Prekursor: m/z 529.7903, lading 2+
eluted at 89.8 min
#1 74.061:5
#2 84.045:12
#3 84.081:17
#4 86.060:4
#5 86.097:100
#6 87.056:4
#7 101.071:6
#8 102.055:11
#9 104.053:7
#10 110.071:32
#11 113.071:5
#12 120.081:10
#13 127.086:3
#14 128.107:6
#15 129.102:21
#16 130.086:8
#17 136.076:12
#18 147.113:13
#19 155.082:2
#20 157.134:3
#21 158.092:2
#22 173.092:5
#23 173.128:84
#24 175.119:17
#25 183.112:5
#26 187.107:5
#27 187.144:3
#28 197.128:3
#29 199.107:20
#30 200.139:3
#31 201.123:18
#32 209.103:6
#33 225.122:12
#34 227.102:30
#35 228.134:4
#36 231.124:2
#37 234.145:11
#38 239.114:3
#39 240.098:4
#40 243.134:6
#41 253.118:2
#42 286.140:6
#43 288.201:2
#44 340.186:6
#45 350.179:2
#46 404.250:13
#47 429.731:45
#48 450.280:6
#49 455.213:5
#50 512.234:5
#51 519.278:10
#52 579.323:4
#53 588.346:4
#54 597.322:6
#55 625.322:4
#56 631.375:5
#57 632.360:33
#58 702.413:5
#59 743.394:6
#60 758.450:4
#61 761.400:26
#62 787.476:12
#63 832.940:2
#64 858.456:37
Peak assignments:
* 147.113 = y1 +K
* 234.145 = y2 +S
* 404.250 = y4 +GL
* 519.278 = y5 +D
* 632.360 = y6 +I
* 761.400 = y7 +E
* 858.456 = y8 +P
* 429.731 = y8^2
* 201.123 = b2 +SL
* 129.102 = y1-18
* 130.086 = y1-17
* 743.394 = y7-18
* 183.112 = b2-18
* 173.128 = a2
* 199.107 = PE-28 internal
* 225.122 = EI-18 internal
* 227.102 = PE internal
* 243.134 = EI internal
* 286.140 = IDG internal
* 340.186 = LPE internal
* 455.213 = PEID internal
* 512.234 = PEIDG internal
* 625.322 = PEIDGL internal
* 84.045 = imm E-18
* 84.081 = imm K-17
* 86.097 = imm L/I
* 102.055 = imm E
Match: SLPEIDGLSK
How sure: 0.99
Modifications: none
Chemical formula: C46H79N11O17
Calculated monoisotopic mass: 1057.5655 Da
Share of listed intensity explained: 73%
Precursor neutral mass: 1057.566 Da
Order taken from the database: S1-L2, G7-L8

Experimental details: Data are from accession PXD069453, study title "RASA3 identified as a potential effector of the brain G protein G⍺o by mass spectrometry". The sample was sourced from Mus musculus. Conditions of this sample: material: whole brain lysate immunoprecipitate; treatment: anti-Gαo IP, GDP; dose: 100 µM nucleotide; extract: gel plug in-gel tryptic digest. Proteolytic enzyme: trypsin. Measurements were performed with Q Exactive Plus as the instrument.